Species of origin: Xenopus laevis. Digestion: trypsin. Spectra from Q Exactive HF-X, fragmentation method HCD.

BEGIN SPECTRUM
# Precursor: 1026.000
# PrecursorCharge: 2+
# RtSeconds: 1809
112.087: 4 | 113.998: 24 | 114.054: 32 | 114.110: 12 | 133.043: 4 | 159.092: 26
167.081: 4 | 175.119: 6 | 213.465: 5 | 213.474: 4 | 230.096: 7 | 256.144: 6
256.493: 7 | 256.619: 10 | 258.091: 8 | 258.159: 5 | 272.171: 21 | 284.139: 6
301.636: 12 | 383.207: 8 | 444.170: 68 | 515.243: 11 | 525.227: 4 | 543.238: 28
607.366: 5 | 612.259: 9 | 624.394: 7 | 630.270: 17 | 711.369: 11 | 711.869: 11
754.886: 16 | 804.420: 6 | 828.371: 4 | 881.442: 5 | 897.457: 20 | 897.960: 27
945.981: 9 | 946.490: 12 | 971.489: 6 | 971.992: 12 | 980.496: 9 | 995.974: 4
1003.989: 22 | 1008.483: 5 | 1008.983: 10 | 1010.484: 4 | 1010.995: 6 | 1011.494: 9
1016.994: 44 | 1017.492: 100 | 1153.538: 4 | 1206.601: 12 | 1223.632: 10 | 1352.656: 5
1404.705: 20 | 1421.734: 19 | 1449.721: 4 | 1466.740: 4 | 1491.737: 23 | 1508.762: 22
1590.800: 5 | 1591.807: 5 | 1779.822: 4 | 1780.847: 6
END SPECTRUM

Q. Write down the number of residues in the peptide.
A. It contains 17 residues.

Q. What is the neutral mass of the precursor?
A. A neutral mass of 2049.985 Da follows from (m/z − 1.00728) × 2.

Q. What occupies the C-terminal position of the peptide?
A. Residue: arginine (R).

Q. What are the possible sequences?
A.
- C(cam)PWVSPTPVENC(cam)PVRPR (99%)

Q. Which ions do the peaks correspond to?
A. imm(R-NH3) at 112.087; a1 at 133.043; imm(W) at 159.092; y1 at 175.119; a2 at 230.096; internal-PW-CO at 256.144; b2 at 258.091; y2 at 272.171; internal-PW at 284.139; internal-PWV at 383.207; b3 at 444.170; a4 at 515.243; b4-H2O at 525.227; b4 at 543.238; y5-NH3 at 607.366; b5-H2O at 612.259; y5 at 624.394; b5 at 630.270; y12++ at 711.369; y12++ M+1 at 711.869; y13++ at 754.886; y14++ at 804.420; b7 at 828.371; y7-NH3 at 881.442; y15++ at 897.457; y15++ M+1 at 897.960; y16++ at 945.981; y16++ M+1 at 946.490; y8-NH3 at 1010.484; precursor-H2O++ at 1016.994; precursor-NH3++ at 1017.492; b10 at 1153.538; y10-NH3 at 1206.601; y10 at 1223.632; y12-NH3 at 1404.705; y12 at 1421.734; y13-NH3 at 1491.737; y13 at 1508.762; y14-NH3 at 1590.800; y14-NH3 M+1 at 1591.807; b15 at 1779.822

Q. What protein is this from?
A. Cystatin fetuin-A-type domain-containing protein (XELAEV_18029649mg, A0A974CTW0), residues 105 to 121 (not unique: other genes encoding it, 1).

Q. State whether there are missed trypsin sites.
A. No missed cleavages.

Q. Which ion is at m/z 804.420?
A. m/z 804.420 is y14++: the last 14 residues (VSPTPVENCPVRPR), charge 2+.

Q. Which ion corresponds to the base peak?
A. m/z 1017.492 is labelled precursor-NH3++, which refers to the whole peptide after loss of ammonia.